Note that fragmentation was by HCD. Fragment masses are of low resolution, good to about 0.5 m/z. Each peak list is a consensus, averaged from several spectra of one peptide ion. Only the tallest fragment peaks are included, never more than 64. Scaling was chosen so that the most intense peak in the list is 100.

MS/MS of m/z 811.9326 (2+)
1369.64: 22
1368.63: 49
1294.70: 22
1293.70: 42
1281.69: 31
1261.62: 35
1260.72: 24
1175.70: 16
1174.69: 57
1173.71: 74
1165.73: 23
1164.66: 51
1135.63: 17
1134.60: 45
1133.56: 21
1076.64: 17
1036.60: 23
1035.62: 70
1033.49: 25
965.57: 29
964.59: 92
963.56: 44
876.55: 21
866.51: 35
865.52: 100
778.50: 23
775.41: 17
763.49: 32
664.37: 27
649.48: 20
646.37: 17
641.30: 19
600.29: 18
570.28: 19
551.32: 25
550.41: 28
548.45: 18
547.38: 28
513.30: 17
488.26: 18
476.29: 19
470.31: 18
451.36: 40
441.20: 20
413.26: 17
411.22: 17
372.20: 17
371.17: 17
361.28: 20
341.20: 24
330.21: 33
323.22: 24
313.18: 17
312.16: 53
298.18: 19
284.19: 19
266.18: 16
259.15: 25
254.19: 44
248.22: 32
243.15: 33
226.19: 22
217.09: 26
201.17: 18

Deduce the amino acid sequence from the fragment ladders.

The 2+ precursor at m/z 811.9326 corresponds to a neutral mass of 1621.851 Da.

y ions read from the C-terminal end; the starting point is water plus a proton (19.018):
y? 266.18: +247.16 = an unassigned stretch
y? 451.36: +185.18 = maybe A + N, or G + K/Q; order not shown
y? 550.41: +99.05 = V
y? 649.48: +99.07 = V
y? 778.50: +129.02 = E
y? 865.52: +87.02 = S
y? 964.59: +99.07 = V
y? 1035.62: +71.03 = A
y? 1164.66: +129.04 = E
y? 1293.70: +129.04 = E
Beyond the last y ion, up to the whole peptide (MH+): 329.16 = an unassigned stretch

b fragments, read from the N-terminus, starting with one proton (1.007):
b2 217.09: +216.08 = maybe C + L/I, or D + T, or E + S; order not shown
b3 330.21: +113.12 = L/I

The steps fix (216.08 Da)LEEAVSEVV(185.18 Da)(247.16 Da), where a mass stands for residues that they leave open. L is written for L/I.

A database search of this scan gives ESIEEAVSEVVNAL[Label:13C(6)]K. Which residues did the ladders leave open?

216.08: ES, 216.075 by calculation
185.18: NA, 185.080 by calculation
247.16: L[Label:13C(6)]K, 247.199 by calculation
The whole peptide comes to 1621.851 Da, against 1621.851 measured.

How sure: secure
Annotation: 266.18: y2+, 451.36: y4+, 550.41: y5+, 649.48: y6+, 778.50: y7+, 865.52: y8+, 964.59: y9+, 1035.62: y10+, 1164.66: y11+, 1293.70: y12+, 217.09: b2+, 330.21: b3+, 248.22: y2-H2O+, 312.16: b3-H2O+, 441.20: b4-H2O+, 570.28: b5-H2O+, 641.30: b6-H2O+, 866.51: y8+ isotope, 965.57: y9+ isotope, 1036.60: y10+ isotope, 1165.73: y11+ isotope, 1294.70: y12+ isotope